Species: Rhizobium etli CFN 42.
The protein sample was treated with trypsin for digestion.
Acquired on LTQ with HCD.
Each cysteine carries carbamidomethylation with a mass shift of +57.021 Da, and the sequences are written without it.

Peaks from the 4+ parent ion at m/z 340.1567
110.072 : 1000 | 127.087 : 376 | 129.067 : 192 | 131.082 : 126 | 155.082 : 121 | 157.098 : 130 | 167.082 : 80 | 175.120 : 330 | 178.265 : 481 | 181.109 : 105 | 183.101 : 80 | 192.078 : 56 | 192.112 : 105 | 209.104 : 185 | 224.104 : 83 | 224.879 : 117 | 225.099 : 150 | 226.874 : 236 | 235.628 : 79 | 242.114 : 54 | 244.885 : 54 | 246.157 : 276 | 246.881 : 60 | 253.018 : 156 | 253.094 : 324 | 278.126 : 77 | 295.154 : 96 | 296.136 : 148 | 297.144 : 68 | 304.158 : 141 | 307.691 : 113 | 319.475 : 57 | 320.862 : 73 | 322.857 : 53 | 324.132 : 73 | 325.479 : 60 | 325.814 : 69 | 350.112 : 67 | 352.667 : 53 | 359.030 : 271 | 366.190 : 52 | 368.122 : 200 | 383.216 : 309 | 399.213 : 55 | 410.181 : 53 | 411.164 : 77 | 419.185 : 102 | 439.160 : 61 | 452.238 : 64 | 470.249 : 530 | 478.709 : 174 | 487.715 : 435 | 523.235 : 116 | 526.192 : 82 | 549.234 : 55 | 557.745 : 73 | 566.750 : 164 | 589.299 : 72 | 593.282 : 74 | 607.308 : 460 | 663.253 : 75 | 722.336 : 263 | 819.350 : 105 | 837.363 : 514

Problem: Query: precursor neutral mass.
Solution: 1356.598 Da, from (m/z − 1.00728) × 4.

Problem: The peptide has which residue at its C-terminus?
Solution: Residue: arginine (R).

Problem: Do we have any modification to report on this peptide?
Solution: No modification to report.

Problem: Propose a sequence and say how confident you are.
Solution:
- AGPSAHDDHSHAR - secure

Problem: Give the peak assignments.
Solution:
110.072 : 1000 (imm. H) | 127.087 : 376 (int(GP-CO)) | 129.067 : 192 (b2) | 131.082 : 126 (none) | 155.082 : 121 (int(GP)) | 157.098 : 130 (none) | 167.082 : 80 (none) | 175.120 : 330 (y1) | 178.265 : 481 (none) | 181.109 : 105 (int(AH-CO)) | 183.101 : 80 (none) | 192.078 : 56 (none) | 192.112 : 105 (y3++) | 209.104 : 185 (int(AH)) | 224.104 : 83 (int(GPS-H2O)) | 224.879 : 117 (none) | 225.099 : 150 (int(HS)) | 226.874 : 236 (none) | 235.628 : 79 (y4++) | 242.114 : 54 (int(GPS)) | 244.885 : 54 (none) | 246.157 : 276 (y2) | 246.881 : 60 (none) | 253.018 : 156 (none) | 253.094 : 324 (int(HD)) | 278.126 : 77 (int(SAH-H2O)) | 295.154 : 96 (y5-H2O++) | 296.136 : 148 (int(SAH)) | 297.144 : 68 (none) | 304.158 : 141 (y5++) | 307.691 : 113 (none) | 319.475 : 57 (none) | 320.862 : 73 (none) | 322.857 : 53 (none) | 324.132 : 73 (int(AHD)) | 325.479 : 60 (y8+++) | 325.814 : 69 (y8+++ isotope) | 350.112 : 67 (none) | 352.667 : 53 (y6-H2O++) | 359.030 : 271 (none) | 366.190 : 52 (y3-NH3) | 368.122 : 200 (int(HDD)) | 383.216 : 309 (y3) | 399.213 : 55 (none) | 410.181 : 53 (y7-H2O++) | 411.164 : 77 (int(SAHD)) | 419.185 : 102 (y7++) | 439.160 : 61 (int(AHDD)) | 452.238 : 64 (y4-H2O) | 470.249 : 530 (y4) | 478.709 : 174 (y8-H2O++) | 487.715 : 435 (y8++) | 523.235 : 116 (y9++) | 526.192 : 82 (none) | 549.234 : 55 (none) | 557.745 : 73 (y10-H2O++) | 566.750 : 164 (y10++) | 589.299 : 72 (y5-H2O) | 593.282 : 74 (none) | 607.308 : 460 (y5) | 663.253 : 75 (none) | 722.336 : 263 (y6) | 819.350 : 105 (y7-H2O) | 837.363 : 514 (y7)

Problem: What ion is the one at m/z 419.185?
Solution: For m/z 419.185, the assignment is y7++: the last 7 residues (DDHSHAR), charge 2+.

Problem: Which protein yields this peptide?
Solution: Cytochrome c oxidase subunit 1 (ctaD, Q2KBM2), residues 2 to 14.

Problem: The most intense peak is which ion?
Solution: That's imm. H at m/z 110.072, in other words the immonium ion of histidine.

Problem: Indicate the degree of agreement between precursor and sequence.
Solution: We calculate m/z 340.1553, so the error is +4.2 ppm.